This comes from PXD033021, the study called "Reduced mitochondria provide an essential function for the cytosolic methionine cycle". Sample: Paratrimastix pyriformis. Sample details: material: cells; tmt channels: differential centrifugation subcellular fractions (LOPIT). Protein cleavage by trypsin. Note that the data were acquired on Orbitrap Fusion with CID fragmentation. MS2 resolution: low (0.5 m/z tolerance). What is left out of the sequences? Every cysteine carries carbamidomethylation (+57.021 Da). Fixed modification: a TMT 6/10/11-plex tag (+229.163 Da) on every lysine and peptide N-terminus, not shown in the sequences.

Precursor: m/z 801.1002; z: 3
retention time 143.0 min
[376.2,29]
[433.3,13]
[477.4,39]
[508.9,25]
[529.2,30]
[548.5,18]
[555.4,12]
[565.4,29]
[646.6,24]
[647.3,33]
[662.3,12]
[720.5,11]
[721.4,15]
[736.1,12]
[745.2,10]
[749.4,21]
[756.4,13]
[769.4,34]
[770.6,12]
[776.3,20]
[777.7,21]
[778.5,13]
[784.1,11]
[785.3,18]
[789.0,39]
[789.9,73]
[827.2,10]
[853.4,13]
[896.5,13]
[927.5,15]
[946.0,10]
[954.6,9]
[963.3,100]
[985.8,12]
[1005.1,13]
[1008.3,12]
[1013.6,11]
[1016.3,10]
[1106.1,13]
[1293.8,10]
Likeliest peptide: N[Deamidated]AIPGGIYLYFGENNATK
Conf.: fairly high, 95%
Modified residues: deamidation on N1
Molecular formula: C105[13C]8H171N23[15N]2O32
Monoisotopic mass: 2400.2731 Da
Explained intensity: 48%
Cleavages seen: 12 of 17
Neutral mass: 2400.279 Da
Residues the ladder does not order: N1-I3, P4-I7
Peak labels:
[376.2,29] y_1
[433.3,13] ?
[477.4,39] y_2
[508.9,25] b_8++
[529.2,30] b_3
[548.5,18] ?
[555.4,12] y_8++
[565.4,29] b_9++
[646.6,24] ?
[647.3,33] b_10++
[662.3,12] y_4
[720.5,11] b_11++
[721.4,15] ?
[736.1,12] ?
[745.2,10] ?
[749.4,21] b_12++
[756.4,13] ?
[769.4,34] ?
[770.6,12] ?
[776.3,20] y_5
[777.7,21] ?
[778.5,13] ?
[784.1,11] ?
[785.3,18] ?
[789.0,39] ?
[789.9,73] ?
[827.2,10] ?
[853.4,13] b_7
[896.5,13] ?
[927.5,15] b_15++
[946.0,10] ?
[954.6,9] ?
[963.3,100] b_16++
[985.8,12] ?
[1005.1,13] ?
[1008.3,12] ?
[1013.6,11] b_17++
[1016.3,10] ?
[1106.1,13] ?
[1293.8,10] ?